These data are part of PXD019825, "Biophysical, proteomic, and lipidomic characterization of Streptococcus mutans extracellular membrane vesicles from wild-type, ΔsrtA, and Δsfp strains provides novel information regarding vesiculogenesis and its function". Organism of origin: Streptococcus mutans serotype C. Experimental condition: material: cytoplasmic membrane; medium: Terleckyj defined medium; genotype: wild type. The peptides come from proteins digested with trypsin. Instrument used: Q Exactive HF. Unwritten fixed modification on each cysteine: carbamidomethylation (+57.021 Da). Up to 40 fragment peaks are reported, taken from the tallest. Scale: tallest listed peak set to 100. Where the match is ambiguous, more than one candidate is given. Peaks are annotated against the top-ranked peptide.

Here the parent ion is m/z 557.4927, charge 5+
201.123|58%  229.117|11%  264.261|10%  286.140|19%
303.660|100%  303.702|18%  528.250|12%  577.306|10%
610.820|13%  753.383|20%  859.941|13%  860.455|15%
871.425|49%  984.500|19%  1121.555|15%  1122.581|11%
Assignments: 201.123 internal LS; 229.117 internal ID; 286.140 internal DLG; 528.250 y4; 577.306 b6; 610.820 y10 2+; 753.383 y13 2+; 859.941 y16 2+; 871.425 y7; 984.500 y8; 1121.555 y9; 1122.581 b11
First choice: LTSFGAFIDLGGVDGLVHITELSHER [highly likely]
Mods: none
Share of listed intensity explained: 64%
Cleavages seen: 9 of 25
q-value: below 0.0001
Neutral mass: 2782.427 Da